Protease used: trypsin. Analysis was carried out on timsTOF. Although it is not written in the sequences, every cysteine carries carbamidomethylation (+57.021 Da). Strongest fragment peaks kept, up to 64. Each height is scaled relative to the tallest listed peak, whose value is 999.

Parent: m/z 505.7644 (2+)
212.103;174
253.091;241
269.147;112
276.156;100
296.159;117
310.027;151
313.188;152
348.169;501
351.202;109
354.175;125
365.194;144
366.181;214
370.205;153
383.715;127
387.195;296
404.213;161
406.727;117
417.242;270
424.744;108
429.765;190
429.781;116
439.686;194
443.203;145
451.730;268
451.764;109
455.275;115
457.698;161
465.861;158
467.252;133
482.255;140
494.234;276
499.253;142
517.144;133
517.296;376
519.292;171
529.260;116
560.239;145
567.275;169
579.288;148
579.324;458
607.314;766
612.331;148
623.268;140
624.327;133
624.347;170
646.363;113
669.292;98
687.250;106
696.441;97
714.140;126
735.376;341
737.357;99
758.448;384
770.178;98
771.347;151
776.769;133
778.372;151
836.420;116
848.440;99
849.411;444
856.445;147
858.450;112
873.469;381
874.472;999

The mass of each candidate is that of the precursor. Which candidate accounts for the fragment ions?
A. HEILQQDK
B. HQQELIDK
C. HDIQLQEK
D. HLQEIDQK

Candidate C, HDIQLQEK.

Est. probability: 0.99
Marked peaks: {"b(2)": 253.09, "y(2)": 276.16, "b(3)-H2O": 348.17, "b(3)": 366.18, "internal QLQ": 370.21, "y(3)-NH3": 387.20, "y(3)": 404.21, "b(4)": 494.23, "internal QLQE": 499.25, "y(4)": 517.30, "a(5)": 579.32, "b(5)": 607.31, "b(6)": 735.38, "y(6)": 758.45, "y(7)-NH3": 856.45, "y(7)": 873.47}